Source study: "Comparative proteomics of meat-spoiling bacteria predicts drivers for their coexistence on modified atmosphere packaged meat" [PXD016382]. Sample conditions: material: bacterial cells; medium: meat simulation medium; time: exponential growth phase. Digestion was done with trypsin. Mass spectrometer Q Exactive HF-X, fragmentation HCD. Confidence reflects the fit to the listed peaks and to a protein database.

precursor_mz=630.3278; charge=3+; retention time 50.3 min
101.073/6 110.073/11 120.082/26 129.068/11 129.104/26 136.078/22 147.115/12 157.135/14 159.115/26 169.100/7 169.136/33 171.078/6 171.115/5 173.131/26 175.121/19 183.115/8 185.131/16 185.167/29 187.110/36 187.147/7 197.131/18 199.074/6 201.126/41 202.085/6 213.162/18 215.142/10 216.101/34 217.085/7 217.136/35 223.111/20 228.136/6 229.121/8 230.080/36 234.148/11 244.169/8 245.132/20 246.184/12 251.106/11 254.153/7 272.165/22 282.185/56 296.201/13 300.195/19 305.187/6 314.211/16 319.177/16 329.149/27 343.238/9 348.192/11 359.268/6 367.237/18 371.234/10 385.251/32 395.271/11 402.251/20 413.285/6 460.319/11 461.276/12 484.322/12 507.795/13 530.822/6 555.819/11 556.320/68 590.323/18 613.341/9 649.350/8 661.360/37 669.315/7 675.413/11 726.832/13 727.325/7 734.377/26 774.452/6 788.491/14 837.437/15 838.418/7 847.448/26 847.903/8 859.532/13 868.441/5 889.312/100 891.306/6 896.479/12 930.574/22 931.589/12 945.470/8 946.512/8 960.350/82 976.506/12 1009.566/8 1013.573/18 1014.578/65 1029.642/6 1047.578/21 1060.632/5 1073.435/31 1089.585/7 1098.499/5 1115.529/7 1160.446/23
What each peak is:
ion	m/z
y6	661.360
b2	216.101
imm(F)	120.082
y1-H2O	129.104
y5	590.323
y15²⁺	837.437
y4	461.276
y9	976.506
y1	147.115
imm(H)	110.073
y2	234.148
y3	348.192
y12²⁺	649.350
b10	1115.529
y10	1089.585
y7	774.452
imm(Q)	101.073
b2-NH3	199.074
b10-NH3	1098.499
Top candidate: TNFTQHALSDIAELNSK
Est. probability: 90%
Precursor mass error: +15.3 ppm; Protein: RepB family plasmid replication initiator protein (KII88_03615, A0AB35FYX5); Residues: 144-160; Species: Leuconostoc gelidum; Measured neutral mass: 1887.962 Da
Further peaks fit a co-eluting peptide: NDVAALSVAIASK (2+, m/z 629.86): b2 230.080, y3 305.187, b3 329.149, y7 675.413, y9 859.532, y10 930.574, y11 1029.642